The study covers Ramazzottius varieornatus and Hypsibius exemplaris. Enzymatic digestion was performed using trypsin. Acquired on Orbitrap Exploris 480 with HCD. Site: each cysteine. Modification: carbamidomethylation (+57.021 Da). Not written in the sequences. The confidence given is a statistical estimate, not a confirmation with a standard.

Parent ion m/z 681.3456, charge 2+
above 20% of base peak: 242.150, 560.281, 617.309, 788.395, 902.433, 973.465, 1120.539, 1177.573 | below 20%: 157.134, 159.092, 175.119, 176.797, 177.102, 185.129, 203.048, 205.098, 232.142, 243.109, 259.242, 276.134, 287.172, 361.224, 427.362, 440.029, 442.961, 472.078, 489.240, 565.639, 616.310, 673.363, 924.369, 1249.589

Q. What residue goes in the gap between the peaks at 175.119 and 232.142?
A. The gap comes to 57.023. The residue that fits is glycine (G), residue mass 57.021.

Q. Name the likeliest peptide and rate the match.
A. LAGFANDLAEQGR
Conf.: 0.99

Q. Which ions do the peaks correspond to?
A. a2 157.134; y1 175.119; int(GF-CO) 177.102; b2 185.129; int(GF) 205.098; y2 232.142; b3 242.150; int(AGF) 276.134; y4 489.240; y5 560.281; y6 673.363; y7 788.395; y8 902.433; y9 973.465; y10 1120.539; y11 1177.573

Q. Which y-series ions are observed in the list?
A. y1, y2, y4, y5, y6, y7, y8, y9, y10 and y11.

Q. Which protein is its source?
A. Uncharacterized protein (RvY_01174-1, A0A1D1ULF9, Ramazzottius varieornatus), residues 229 to 241.

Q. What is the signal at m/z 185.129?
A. The peak at m/z 185.129 comes from b2, that is, the first 2 residues (LA), charge 1+.

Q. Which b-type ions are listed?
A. b2 and b3.